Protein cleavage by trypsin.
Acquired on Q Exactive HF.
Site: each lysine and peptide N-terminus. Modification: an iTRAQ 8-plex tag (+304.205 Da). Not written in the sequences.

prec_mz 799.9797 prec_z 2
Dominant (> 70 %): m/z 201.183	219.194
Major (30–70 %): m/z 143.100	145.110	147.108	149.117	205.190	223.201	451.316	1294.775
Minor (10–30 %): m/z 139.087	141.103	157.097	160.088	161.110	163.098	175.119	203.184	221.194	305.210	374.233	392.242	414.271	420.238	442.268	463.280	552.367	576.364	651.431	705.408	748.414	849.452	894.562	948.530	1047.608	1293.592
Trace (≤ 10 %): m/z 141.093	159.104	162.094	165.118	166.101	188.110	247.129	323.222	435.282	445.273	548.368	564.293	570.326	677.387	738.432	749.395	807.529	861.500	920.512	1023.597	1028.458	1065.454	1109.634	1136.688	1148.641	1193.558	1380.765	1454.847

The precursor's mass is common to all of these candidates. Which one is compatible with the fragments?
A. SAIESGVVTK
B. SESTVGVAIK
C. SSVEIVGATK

Choice A (SAIESGVVTK).

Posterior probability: 99%
Peak identities: 451.32 (y1+), 552.37 (y2+), 651.43 (y3+), 807.53 (y5+), 894.56 (y6+), 1023.60 (y7+), 1136.69 (y8+), 392.24 (b1+), 463.28 (b2+), 576.36 (b3+), 705.41 (b4+), 849.45 (b6+), 948.53 (b7+), 1047.61 (b8+), 1148.64 (b9+), 445.27 (b2-H2O+), 435.28 (a2+), 548.37 (a3+), 305.21 (tag ion)